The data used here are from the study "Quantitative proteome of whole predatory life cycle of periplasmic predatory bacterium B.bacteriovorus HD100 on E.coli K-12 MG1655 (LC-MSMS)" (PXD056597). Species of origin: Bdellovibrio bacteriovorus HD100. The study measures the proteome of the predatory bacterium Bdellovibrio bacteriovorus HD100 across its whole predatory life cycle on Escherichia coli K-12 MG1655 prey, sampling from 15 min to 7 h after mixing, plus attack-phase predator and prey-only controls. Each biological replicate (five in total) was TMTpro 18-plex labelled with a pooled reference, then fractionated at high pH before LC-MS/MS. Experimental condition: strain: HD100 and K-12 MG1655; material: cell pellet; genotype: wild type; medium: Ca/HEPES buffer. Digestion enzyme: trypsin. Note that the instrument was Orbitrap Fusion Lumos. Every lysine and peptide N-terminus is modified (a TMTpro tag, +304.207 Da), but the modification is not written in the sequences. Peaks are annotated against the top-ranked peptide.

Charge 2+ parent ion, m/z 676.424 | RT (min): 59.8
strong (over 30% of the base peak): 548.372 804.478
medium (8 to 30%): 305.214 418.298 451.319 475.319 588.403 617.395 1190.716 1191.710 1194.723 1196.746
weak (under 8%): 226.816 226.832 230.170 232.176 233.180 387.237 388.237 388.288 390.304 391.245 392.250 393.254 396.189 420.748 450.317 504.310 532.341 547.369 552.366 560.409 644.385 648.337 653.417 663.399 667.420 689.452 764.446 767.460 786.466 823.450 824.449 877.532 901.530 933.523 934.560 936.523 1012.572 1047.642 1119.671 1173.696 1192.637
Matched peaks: 451.319 y1 +K; 548.372 y2 +P; 663.399 y3 +D; 764.446 y4 +T; 877.532 y5 +I; 934.560 y6 +G; 418.298 b1 +L; 475.319 b2 +G; 588.403 b3 +I; 689.452 b4 +T; 804.478 b5 +D; 901.530 b6 +P; 786.466 b5-H2O; 390.304 a1; 560.409 a3; 667.420 prec-H2O^2+; 305.214 tag ion
Proposed peptides:
* LGITDPK [confident]
Mods: only the fixed ones
Formula: C49[13C]14H108N10[15N]4O17
Theoretical neutral mass: 1350.8368 Da
Share of listed intensity explained: 65%
Species: Bdellovibrio bacteriovorus
Residues whose order the peaks leave open: none